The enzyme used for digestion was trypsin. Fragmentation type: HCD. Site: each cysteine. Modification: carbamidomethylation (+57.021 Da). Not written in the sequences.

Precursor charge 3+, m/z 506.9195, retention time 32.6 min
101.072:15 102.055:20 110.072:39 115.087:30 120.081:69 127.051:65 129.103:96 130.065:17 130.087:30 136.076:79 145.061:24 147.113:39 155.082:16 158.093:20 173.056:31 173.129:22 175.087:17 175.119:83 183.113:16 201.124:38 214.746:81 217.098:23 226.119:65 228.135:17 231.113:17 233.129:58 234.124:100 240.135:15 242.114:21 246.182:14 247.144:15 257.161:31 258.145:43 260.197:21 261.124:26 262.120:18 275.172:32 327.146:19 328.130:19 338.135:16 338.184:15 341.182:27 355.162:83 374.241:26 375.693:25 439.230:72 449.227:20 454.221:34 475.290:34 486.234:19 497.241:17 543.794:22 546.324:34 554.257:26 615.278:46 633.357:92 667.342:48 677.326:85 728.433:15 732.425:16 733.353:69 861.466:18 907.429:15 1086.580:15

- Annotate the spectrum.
  y1 +K at 147.113, y2 +Q at 275.172, y3 +V at 374.241, y4 +T at 475.290, y5 +A at 546.324, y6 +S at 633.357, y7 +V at 732.425, y8 +E at 861.466, y10 +PQ at 1086.580, y10²⁺ at 543.794, b2 +GD at 173.056, y1-H2O at 129.103, y1-NH3 at 130.087, y2-H2O at 257.161, y2-NH3 at 258.145, a2 at 145.061, a3 at 242.114, internal PQE at 355.162, internal PYPQ at 486.234, internal PYPQE at 615.278, immonium Q at 101.072, immonium E at 102.055, immonium Y at 136.076

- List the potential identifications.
  GDPYPQEVSATVQK
P(correct): 0.99
Next best: none close

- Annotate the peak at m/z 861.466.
  m/z 861.466 is identified as y8, representing the last 8 residues (EVSATVQK), charge 1+.

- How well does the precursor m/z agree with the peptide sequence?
  Calc. m/z 506.9193, error +0.3 ppm.

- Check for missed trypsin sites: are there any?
  No, none.